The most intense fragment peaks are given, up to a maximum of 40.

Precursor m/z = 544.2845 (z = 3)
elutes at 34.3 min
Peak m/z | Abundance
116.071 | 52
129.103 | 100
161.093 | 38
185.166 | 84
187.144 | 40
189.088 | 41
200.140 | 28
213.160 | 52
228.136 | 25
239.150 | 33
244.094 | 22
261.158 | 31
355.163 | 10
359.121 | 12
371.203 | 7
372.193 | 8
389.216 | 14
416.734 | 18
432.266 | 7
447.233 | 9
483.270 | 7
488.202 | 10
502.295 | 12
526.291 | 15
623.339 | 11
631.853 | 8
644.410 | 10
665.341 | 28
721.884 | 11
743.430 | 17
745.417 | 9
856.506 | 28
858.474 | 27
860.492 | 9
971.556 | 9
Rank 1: STINEDINNKLQNK 0.99
Formula: C67H115N21O26 | Precursor mass error: -0.3 ppm | Backbone bonds with an ion: 7 of 13 | Protein match: Protein SEY1 homolog (SEY1, Q8ILT5) | Residues: 702-715 | Precursor neutral mass: 1629.832 Da
Peak identities:
m/z 261.158: y(2)
m/z 389.216: y(3)
m/z 502.295: y(4)
m/z 858.474: y(7)
m/z 971.556: y(8)
m/z 665.341: y(11)(2+)
m/z 721.884: y(12)(2+)
m/z 189.088: b(2)
m/z 129.103: y(1)-18
m/z 371.203: y(3)-18
m/z 372.193: y(3)-17
m/z 161.093: a(2)
m/z 359.121: int(NED)

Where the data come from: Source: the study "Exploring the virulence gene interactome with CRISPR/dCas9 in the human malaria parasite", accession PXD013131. Source species: Plasmodium falciparum 3D7. The sample: strain: 3D7. Protein digestion was performed with trypsin. Instrument = Q Exactive HF-X; fragmentation = HCD.